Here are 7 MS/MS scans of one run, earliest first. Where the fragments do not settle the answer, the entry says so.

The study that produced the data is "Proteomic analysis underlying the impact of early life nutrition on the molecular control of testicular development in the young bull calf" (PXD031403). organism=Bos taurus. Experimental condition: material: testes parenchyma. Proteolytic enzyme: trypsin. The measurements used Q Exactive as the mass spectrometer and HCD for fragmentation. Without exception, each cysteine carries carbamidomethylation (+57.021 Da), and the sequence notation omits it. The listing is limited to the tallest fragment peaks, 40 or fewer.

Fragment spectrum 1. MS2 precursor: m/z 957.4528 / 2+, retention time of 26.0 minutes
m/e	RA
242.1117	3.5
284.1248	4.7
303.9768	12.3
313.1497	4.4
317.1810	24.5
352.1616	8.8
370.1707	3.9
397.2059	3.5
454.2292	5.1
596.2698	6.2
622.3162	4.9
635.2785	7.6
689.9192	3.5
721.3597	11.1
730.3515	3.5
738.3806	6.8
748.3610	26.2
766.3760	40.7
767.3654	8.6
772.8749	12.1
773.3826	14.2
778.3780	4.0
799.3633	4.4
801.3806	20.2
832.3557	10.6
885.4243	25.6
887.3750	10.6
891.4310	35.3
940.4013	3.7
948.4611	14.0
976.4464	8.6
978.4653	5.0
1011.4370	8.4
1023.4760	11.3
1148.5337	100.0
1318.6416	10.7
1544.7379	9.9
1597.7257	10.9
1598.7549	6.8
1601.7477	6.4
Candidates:
- SGPAGPEGLP[Oxidation]GSP[Oxidation]GPP[Oxidation]GHP[Oxidation]GK - 70%
- something unlisted - 30%
Peak labels: y12 (1148.5337) | b9 (766.3760) | y9 (891.4310) | b9-H2O (748.3610) | y19++ (885.4243) | y3 (317.1810) | y17++ (801.3806) | y16++ M+1 (773.3826) | precursor-H2O++ (948.4611) | y16++ (772.8749) | b12 (1023.4760) | y7 (721.3597) | b18 (1597.7257) | y14 (1318.6416) | y16 (1544.7379) | b5-H2O (352.1616) | b8-H2O (635.2785) | a9 (738.3806) | y17 (1601.7477) | b7 (596.2698) | y10 (978.4653) | y13-H2O++ (622.3162) | int(GPE) (284.1248) | b18++ (799.3633) | b4 (313.1497) | y8 (778.3780) | b5 (370.1707) | int(PEGL) (397.2059) | b3 (242.1117)

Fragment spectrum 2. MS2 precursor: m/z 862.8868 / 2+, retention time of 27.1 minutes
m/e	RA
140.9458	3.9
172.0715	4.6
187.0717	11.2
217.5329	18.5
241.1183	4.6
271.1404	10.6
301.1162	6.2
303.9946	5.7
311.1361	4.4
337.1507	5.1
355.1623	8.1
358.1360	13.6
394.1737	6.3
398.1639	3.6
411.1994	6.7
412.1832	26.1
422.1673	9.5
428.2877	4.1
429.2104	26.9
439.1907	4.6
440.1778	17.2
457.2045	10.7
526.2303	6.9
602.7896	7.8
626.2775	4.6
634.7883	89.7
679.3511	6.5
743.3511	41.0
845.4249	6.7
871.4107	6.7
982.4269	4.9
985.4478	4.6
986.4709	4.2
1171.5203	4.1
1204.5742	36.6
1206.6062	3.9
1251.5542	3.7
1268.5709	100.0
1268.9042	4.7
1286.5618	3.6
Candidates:
- GENGVPGENGAP[Oxidation]GPMGP[Oxidation]R - 15%
- GENGVPGENGAP[Oxidation]GPM[Oxidation]GPR - 15%
- something unlisted - 70%
Peak labels (best match): y13 (1268.5709) | y13++ (634.7883) | y7 (743.3511) | a5 (429.2104) | b5-NH3 (440.1778) | b4 (358.1360) | b2 (187.0717) | b5 (457.2045) | y2-NH3 (271.1404) | int(PGENGA) (526.2303) | y9 (871.4107) | b3 (301.1162) | b11 (982.4269) | y13-NH3++ (626.2775) | y10 (985.4478) | int(NG) (172.0715) | b5-H2O (439.1907) | y12 (1171.5203) | y13-NH3 (1251.5542)

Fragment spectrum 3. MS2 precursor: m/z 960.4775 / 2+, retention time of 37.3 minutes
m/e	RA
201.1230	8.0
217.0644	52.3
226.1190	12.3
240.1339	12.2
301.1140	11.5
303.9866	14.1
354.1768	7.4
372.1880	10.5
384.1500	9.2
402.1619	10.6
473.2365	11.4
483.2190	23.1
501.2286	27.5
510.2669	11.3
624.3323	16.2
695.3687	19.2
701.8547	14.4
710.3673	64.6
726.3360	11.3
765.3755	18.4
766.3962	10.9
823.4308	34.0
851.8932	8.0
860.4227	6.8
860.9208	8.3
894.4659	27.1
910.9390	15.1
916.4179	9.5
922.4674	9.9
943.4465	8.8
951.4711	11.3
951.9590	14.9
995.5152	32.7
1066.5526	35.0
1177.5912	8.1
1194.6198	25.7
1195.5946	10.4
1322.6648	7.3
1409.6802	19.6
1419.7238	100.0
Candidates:
- VTNGQ[Deamidated]PQQATAGAASGGYIK - 75%
- VTN[Deamidated]GQPQQATAGAASGGYIK - 20%
Peak labels (best match): y15 (1419.7238) | y15++ (710.3673) | y12 (1066.5526) | y9 (823.4308) | y11 (995.5152) | b5 (501.2286) | y10 (894.4659) | y13 (1194.6198) | b5-H2O (483.2190) | y7 (695.3687) | y6 (624.3323) | y19++ (910.9390) | precursor-NH3++ (951.9590) | y15-NH3++ (701.8547) | int(PQ) (226.1190) | int(NGQ[Deamidated]) (301.1140) | a5 (473.2365) | b7 (726.3360) | precursor-H2O++ (951.4711) | y8 (766.3962) | int(TNGQ[Deamidated]) (402.1619) | b4 (372.1880) | y18++ M+1 (860.9208) | y13-NH3 (1177.5912) | y18-NH3++ (851.8932) | b2 (201.1230) | b4-H2O (354.1768) | y14 (1322.6648) | y18++ (860.4227)

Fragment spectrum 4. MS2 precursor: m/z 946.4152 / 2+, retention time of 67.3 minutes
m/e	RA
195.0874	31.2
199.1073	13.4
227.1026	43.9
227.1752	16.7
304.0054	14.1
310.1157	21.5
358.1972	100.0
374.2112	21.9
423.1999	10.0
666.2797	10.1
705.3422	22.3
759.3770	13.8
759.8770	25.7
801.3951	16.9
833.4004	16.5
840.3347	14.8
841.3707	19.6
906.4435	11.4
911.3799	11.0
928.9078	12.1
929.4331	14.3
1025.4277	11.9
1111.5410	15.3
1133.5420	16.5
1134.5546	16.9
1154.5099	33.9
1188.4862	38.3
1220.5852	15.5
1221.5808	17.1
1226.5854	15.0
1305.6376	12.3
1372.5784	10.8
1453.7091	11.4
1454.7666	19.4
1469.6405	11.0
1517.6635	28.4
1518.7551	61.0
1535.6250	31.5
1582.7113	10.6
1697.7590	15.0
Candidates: none found

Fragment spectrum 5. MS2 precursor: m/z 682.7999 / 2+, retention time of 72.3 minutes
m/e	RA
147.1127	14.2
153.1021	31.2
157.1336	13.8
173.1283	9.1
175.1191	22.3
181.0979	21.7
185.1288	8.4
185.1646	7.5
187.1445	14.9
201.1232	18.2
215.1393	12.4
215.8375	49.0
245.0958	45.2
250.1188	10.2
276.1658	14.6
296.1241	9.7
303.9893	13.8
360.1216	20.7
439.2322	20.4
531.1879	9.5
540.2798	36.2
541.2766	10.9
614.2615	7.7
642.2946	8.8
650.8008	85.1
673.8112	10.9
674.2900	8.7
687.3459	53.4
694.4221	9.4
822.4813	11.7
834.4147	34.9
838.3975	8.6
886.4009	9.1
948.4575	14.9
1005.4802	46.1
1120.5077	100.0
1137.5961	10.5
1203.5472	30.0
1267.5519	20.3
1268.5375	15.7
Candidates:
- PM[Oxidation]DGNFFTYTR - 85%
- P[Oxidation]MDGNFFTYTR - 15%
Molecular formula: C61H85N15O19S
Share of listed intensity explained: 67%
Residues the ladder does not order: none
Peak labels (best match): y9 (1120.5077) | precursor-CH4SO++ (650.8008) | y5 (687.3459) | y8 (1005.4802) | b2 (245.0958) | y4 (540.2798) | y6 (834.4147) | y10-CH4SO (1203.5472) | y1 (175.1191) | b2-CH4SO (181.0979) | b3 (360.1216) | y3 (439.2322) | y10 (1267.5519) | y7 (948.4575) | y2 (276.1658) | b3-CH4SO (296.1241) | b5 (531.1879) | precursor-NH3++ (674.2900) | b6-CH4SO (614.2615)

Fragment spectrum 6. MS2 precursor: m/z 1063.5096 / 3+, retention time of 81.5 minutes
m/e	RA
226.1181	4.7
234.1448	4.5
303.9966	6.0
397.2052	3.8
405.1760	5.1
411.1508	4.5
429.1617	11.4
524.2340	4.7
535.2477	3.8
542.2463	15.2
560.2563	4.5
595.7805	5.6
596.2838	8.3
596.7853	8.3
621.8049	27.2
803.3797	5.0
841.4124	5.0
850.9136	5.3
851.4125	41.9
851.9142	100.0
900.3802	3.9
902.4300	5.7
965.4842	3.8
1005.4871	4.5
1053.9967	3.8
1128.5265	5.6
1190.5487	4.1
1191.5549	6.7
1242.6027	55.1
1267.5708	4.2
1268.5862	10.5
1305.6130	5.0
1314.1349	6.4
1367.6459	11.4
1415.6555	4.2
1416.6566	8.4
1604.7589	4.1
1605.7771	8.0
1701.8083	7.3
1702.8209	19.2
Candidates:
- ETESIPPVTM[Oxidation]DLASAEGTVPPTDQEMTPVK isolated at M+2 - 25%
- ETESIP[Oxidation]PVTMDLASAEGTVPPTDQEMTPVK isolated at M+2 - 15%
- ETESIPP[Oxidation]VTMDLASAEGTVPPTDQEMTPVK isolated at M+2 - 15%
- something unlisted - 45%
Peak labels (best match): y11 (1242.6027) | y11++ (621.8049) | b5-H2O (542.2463) | b4-H2O (429.1617) | y25++ (1314.1349) | y10-NH3 (1128.5265) | y25-NH3++ (1305.6130) | y16-H2O++ (841.4124) | b5 (560.2563)

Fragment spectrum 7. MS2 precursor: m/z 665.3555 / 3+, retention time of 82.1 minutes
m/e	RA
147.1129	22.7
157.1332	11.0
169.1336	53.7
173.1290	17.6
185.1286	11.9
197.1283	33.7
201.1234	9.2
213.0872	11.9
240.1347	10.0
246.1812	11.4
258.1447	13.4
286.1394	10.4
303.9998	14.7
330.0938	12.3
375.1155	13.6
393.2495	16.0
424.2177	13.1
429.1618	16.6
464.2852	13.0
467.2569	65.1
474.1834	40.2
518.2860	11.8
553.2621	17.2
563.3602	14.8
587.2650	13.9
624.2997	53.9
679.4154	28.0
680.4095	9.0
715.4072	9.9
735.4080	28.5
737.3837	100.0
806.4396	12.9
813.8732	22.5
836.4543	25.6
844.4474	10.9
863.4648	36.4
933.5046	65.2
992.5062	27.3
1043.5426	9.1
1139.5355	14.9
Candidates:
- TYITDPVPAPCVPPLQPK isolated at M+1 - 35%
- something unlisted - 65%
Peak labels: y6 (679.4154) | y1 (147.1129) | y9++ (518.2860)